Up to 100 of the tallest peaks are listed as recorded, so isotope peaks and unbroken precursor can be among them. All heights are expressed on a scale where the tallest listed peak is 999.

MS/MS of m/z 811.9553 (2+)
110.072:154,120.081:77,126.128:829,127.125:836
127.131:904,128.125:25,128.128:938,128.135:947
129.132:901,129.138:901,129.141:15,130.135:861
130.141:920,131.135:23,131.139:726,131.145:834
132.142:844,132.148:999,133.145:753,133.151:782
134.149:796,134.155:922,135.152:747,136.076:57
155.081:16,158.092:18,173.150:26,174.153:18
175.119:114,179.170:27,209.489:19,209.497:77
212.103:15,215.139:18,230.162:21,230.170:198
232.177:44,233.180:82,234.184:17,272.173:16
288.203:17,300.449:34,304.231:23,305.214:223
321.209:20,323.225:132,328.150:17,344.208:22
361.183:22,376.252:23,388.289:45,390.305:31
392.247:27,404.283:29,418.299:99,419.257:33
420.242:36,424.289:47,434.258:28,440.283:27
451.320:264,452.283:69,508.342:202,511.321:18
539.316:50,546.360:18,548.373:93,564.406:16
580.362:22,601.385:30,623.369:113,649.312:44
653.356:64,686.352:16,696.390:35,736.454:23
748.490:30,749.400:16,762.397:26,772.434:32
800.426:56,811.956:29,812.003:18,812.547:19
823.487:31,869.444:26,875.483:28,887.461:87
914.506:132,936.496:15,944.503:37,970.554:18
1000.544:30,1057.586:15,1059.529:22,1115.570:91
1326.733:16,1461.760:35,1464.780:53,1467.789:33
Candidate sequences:
* [TMTpro]-FSNFSIN[Deamidated]GK[TMTpro] | confident
PTMs: a TMTpro tag on the N-terminus, deamidation on N7 and a TMTpro tag on K9
Chemical formula: C62[13C]14H117N13[15N]4O21
Calculated mass: 1621.8961 Da
Precursor error: -0.0 ppm
Share of listed intensity explained: 88%
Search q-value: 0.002
Protein match: Neurobeachin (NBEA, Q8NFP9)
Protein positions: 2846-2854
Taxon: Homo sapiens
Residues whose order the peaks leave open: none
Fragment assignments: 120.081 (immonium F); 126.128 (tag reporter); 127.125 (tag reporter); 127.131 (tag reporter); 128.125 (tag reporter); 128.128 (tag reporter); 128.135 (tag reporter); 129.132 (tag reporter); 129.138 (tag reporter); 129.141 (tag reporter); 130.135 (tag reporter); 130.141 (tag reporter); 131.135 (tag reporter); 131.139 (tag reporter); 131.145 (tag reporter); 132.142 (tag reporter); 132.148 (tag reporter); 133.145 (tag reporter); 133.151 (tag reporter); 134.149 (tag reporter); 134.155 (tag reporter); 135.152 (tag reporter); 305.214 (intact tag); 424.289 (a1); 451.320 (y1); 452.283 (b1); 508.342 (y2); 511.321 (a2); 539.316 (b2); 623.369 (y3); 653.356 (b3); 736.454 (y4); 772.434 (a4); 800.426 (b4); 811.956 (precursor++); 823.487 (y5); 869.444 (b5-H2O); 887.461 (b5); 970.554 (y6); 1000.544 (b6); 1115.570 (b7)

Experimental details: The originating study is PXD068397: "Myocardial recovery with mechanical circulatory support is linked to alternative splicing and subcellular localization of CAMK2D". The sample derives from Homo sapiens. Proteolysis was carried out with trypsin. What were the spectra measured on? Q Exactive HF-X. Fragment peaks have been charge-reduced to 1+ wherever their charge could be determined.